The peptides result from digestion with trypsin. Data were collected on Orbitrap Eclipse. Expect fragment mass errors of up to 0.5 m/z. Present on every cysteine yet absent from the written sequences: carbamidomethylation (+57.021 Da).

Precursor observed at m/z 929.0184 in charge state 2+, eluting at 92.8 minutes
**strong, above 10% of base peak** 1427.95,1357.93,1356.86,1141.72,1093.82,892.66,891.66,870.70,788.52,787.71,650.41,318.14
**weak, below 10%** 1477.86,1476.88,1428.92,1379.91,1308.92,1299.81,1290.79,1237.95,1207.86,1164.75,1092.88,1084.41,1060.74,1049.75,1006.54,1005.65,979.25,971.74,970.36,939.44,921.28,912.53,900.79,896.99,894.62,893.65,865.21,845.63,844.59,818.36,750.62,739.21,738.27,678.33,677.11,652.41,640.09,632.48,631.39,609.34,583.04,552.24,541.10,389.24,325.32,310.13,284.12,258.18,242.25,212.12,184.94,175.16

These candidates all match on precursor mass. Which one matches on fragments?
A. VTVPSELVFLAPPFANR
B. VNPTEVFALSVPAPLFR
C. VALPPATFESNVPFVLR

VALPPATFESNVPFVLR, option C.

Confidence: secure
Peak identities: y1 (175.16), b3 (284.12), y5 (631.39), b7-H2O (632.48), b7 (650.41), y13 2+ (739.21), y14 2+ (787.71), y7 (844.59), y16-H2O 2+ (870.70), y9 (1060.74), y10 (1207.86), y11-H2O (1290.79), y11 (1308.92), y12 (1379.91), y13 (1476.88), y13 M+1 (1477.86)